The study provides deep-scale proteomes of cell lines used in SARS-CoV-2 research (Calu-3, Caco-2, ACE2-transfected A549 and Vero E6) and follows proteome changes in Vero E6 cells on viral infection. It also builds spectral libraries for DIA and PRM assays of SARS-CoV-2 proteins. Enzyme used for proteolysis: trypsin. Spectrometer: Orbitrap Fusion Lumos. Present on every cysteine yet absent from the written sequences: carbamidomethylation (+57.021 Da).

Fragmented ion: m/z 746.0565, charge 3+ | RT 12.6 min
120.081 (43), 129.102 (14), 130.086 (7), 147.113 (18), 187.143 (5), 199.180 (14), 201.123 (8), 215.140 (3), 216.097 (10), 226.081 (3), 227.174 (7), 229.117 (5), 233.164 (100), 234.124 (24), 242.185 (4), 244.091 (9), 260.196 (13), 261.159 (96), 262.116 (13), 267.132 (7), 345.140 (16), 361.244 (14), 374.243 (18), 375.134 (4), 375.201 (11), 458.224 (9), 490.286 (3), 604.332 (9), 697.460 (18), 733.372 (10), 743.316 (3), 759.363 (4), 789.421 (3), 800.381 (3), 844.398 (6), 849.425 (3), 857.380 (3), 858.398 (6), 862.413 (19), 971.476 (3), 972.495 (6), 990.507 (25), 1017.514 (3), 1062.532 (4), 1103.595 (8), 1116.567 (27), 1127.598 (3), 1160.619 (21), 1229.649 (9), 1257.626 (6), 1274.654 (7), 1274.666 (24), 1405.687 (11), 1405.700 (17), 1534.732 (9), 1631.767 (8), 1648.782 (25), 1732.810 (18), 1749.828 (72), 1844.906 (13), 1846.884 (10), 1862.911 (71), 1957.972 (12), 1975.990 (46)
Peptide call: IFILTNEMNGLKEENETLK - confident
Mods: none; Precursor mass error: +0.9 ppm; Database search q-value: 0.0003; Order not shown by the fragments: I1-F2
Peaks accounted for:
233.164,a2
261.159,b2
1749.828,y15
1862.911,y16
1975.990,y17
120.081,imm(F)
1648.782,y14
990.507,y8
1160.619,y10
862.413,y7
374.243,b3
147.113,y1
1732.810,y15-NH3
1405.700,y12
345.140,internal TNE
199.180,internal IL-CO
129.102,y1-H2O
361.244,y3
260.196,y2
1844.906,y16-H2O
1957.972,y17-H2O
216.097,internal TN
733.372,y6
244.091,internal NE
604.332,y5
1534.732,y13
458.224,internal LTNE
1631.767,y14-NH3
1103.595,y9
130.086,y1-NH3
227.174,internal IL
1274.654,y11
972.495,y8-H2O
1257.626,y11-NH3
844.398,y7-H2O
187.143,internal LT-CO
375.134,internal NEM
759.363,y13-NH3++
242.185,y2-H2O
215.140,internal LT
490.286,y4
226.081,internal NE-H2O